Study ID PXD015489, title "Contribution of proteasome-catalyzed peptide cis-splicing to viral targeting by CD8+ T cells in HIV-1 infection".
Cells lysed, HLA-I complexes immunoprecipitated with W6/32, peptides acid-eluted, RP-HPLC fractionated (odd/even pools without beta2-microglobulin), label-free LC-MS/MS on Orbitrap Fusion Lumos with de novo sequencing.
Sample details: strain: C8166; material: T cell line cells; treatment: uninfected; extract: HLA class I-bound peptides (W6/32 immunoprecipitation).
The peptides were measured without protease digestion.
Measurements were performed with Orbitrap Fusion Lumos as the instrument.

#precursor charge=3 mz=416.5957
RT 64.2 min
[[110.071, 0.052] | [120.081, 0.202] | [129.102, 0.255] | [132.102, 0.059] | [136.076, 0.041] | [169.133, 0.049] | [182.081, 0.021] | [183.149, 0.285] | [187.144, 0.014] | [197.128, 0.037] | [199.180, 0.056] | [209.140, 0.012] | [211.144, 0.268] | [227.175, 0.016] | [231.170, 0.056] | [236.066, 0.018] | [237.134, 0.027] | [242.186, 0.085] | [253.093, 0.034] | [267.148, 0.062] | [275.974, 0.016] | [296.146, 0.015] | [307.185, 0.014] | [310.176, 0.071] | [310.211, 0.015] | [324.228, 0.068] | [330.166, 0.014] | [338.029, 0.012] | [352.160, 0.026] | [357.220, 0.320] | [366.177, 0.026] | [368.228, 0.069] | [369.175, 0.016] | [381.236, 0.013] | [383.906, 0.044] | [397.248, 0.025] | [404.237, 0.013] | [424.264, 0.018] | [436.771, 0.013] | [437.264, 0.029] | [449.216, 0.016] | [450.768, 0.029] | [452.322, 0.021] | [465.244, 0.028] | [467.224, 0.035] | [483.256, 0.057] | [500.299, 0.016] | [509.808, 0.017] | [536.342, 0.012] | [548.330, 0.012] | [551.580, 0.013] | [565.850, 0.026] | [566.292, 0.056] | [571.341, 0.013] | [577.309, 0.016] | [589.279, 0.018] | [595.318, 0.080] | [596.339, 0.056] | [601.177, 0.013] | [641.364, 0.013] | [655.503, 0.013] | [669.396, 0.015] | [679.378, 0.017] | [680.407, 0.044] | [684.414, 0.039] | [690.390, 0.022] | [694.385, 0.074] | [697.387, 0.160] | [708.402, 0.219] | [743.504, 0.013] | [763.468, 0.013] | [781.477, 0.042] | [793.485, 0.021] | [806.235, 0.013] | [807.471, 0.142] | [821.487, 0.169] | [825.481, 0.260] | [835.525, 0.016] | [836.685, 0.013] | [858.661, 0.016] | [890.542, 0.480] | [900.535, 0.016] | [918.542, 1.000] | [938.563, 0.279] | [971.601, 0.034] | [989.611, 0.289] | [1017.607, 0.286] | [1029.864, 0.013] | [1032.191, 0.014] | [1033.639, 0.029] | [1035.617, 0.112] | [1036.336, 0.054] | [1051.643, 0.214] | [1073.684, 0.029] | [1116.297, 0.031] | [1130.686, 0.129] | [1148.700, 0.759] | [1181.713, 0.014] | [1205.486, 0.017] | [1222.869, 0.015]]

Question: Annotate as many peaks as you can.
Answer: 132.10 -> y1; 231.17 -> y2; 368.23 -> y3; 483.26 -> y4; 596.34 -> y5; 697.39 -> y6; 825.48 -> y7; 938.56 -> y8; 1051.64 -> y9; 1148.70 -> y10; 197.13 -> b2; 310.21 -> b3; 1017.61 -> b9; 465.24 -> y4-H2O; 679.38 -> y6-H2O; 807.47 -> y7-H2O; 404.24 -> y7-H2O++; 1033.64 -> y9-H2O; 1130.69 -> y10-H2O; 565.85 -> y10-H2O++; 500.30 -> b9-H2O++; 169.13 -> a2; 989.61 -> a9; 324.23 -> int(PLL); 330.17 -> int(TLD); 352.16 -> int(DHV); 366.18 -> int(LDH); 452.32 -> int(PLLK); 467.22 -> int(TLDH); 110.07 -> immonium H

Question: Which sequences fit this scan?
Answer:
1) VPLLKTLDHVL (confidence 0.99)

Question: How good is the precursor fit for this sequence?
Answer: From the calculated m/z, 416.5956, an error of +0.3 ppm follows.

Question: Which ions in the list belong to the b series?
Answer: b2, b3 and b9.

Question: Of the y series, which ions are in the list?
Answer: y1, y2, y3, y4, y5, y6, y7, y8, y9 and y10.